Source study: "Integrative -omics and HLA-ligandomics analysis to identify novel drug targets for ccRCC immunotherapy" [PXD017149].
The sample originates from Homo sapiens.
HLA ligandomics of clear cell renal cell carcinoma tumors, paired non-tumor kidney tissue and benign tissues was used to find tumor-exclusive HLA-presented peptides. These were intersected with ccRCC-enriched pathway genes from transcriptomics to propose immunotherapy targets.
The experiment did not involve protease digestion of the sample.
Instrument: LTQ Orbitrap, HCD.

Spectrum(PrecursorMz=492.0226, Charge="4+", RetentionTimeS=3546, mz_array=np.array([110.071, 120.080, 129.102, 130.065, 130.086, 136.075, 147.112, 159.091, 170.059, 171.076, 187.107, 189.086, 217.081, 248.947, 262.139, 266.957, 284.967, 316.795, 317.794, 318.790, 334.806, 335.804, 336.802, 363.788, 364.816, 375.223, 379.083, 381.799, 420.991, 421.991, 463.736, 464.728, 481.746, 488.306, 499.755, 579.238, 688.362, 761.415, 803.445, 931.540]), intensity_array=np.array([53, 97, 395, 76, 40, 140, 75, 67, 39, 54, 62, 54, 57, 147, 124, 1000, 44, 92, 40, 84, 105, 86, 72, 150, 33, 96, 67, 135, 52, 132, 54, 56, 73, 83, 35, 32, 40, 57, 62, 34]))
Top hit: TDVKIQWYKDSLLLDK, probability 0.99
PTMs: none; Elemental formula: C91H145N21O27; Calculated mass: 1964.0619 Da; Taxon: Homo sapiens
Explained peaks: 129.102 is y_1-H2O, 130.086 is y_1-NH3, 136.075 is immonium Y, 147.112 is y_1, 159.091 is immonium W, 189.086 is a_2, 217.081 is b_2, 262.139 is y_2, 375.223 is y_3, 488.306 is y_4, 761.415 is y_12²⁺, 803.445 is y_7, 931.540 is y_8